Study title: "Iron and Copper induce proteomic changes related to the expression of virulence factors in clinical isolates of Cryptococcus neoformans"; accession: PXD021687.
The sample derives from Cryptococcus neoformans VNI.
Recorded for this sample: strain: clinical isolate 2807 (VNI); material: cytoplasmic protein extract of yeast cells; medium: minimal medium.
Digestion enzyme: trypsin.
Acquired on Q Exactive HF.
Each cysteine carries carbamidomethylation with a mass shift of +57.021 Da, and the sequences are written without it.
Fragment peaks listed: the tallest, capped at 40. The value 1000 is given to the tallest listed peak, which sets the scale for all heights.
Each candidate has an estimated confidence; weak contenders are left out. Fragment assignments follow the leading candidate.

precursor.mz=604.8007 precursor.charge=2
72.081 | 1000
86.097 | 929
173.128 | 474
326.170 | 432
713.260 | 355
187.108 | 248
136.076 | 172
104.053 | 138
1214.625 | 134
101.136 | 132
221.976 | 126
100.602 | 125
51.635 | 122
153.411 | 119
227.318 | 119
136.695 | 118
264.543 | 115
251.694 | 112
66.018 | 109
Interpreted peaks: 187.108 -> b2 +SV; 72.081 -> imm V; 136.076 -> imm Y
Candidate sequences:
#1 SVSAPYAEWAK [60%]
Measured neutral mass: 1207.587 Da